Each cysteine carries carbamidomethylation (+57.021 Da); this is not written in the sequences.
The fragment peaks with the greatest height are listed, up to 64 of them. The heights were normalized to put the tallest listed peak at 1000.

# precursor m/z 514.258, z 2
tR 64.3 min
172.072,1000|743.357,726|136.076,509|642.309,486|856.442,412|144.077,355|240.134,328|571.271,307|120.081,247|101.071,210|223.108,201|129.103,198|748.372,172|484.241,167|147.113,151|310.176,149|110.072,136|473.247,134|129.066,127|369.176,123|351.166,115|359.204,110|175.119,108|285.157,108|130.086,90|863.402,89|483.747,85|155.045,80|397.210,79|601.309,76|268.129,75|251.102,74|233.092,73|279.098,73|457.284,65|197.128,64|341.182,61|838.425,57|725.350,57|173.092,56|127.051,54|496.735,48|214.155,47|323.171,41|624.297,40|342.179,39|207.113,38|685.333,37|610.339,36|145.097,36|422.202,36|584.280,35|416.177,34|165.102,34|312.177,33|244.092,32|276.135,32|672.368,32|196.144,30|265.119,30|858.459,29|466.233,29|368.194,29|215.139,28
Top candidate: (+43.01)-QITASSSYK (confidence 99%)
Mods: carbamylation on the N-terminus
Formula: C43H70N12O17
Calculated mass: 1026.4982 Da
Backbone bonds with an ion: 8 of 8
Species: Homo sapiens
Measured neutral mass: 1026.501 Da
Marked peaks: Imm-Q at 101.071, y1-H2O at 129.103, y1-NH3 at 130.086, Imm-Y at 136.076, a1 at 144.077, int TA-CO at 145.097, y1 at 147.113, b1 at 172.072, int TA at 173.092, int IT-H2O at 197.128, int IT at 215.139, int SY-CO at 223.108, int SY-H2O at 233.092, int SY at 251.102, b2-NH3 at 268.129, b2 at 285.157, y2 at 310.176, b3-H2O at 368.194, b3-NH3 at 369.176, y3 at 397.210, y4-H2O at 466.233, y4 at 484.241, y5 at 571.271, y6-H2O at 624.297, y6 at 642.309, y7-H2O at 725.350, y7 at 743.357, y8-H2O at 838.425, y8 at 856.442

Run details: Organism(s): Homo sapiens. Sample conditions: material: cell line; strain: SNU119. The peptides result from digestion with trypsin. How were the ions fragmented? By HCD.